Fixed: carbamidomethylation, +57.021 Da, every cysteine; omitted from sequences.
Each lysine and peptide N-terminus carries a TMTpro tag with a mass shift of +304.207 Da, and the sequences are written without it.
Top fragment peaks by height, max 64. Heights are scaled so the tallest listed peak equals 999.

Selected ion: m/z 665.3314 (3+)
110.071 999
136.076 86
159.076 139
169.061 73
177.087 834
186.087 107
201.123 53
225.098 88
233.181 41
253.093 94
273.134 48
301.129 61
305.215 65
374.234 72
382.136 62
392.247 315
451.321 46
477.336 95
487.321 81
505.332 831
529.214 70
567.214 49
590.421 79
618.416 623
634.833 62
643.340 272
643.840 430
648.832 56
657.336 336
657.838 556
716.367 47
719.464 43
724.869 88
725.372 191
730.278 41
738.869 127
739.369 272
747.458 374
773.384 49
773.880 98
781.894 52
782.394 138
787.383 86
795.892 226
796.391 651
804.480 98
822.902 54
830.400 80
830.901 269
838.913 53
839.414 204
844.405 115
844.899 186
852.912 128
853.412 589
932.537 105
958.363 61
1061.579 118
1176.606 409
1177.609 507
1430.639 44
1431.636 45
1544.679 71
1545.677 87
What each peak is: imm(H) at 110.071; imm(Y) at 136.076; y2-H2O at 159.076; y2 at 177.087; internal-GQ at 186.087; internal-LS at 201.123; internal-DH-CO at 225.098; internal-DH at 253.093; internal-HY-CO at 273.134; internal-HY at 301.129; tag ion at 305.215; internal-EDH at 382.136; b1 at 392.247; a2 at 477.336; b2-H2O at 487.321; b2 at 505.332; internal-HYNN at 529.214; a3 at 590.421; b3 at 618.416; b9++ at 657.336; a4 at 719.464; b10++ at 738.869; b4 at 747.458; b11-NH3++ at 787.383; b11++ at 795.892; b5 at 804.480; b12-NH3++ at 844.405; b12-NH3++ isotope at 844.899; b12++ at 852.912; b6 at 932.537; b7 at 1061.579; b8 at 1176.606; b8 isotope at 1177.609
Leading candidate: SLLEGQEDHYNNLSA - very strong
Formula: C79[13C]7H133N21[15N]2O31; Matched intensity: 61%; Bonds covered: 13 of 14; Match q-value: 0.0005; Neutral mass: 1992.972 Da; Specificity: one end was not made by the enzyme; Stretches of unproven order: S14-A15

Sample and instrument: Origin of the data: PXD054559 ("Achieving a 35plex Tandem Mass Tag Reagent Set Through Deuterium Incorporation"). The specimen is from Homo sapiens. Experimental condition: material: cells. Digestion: trypsin. Precursors were fragmented using HCD.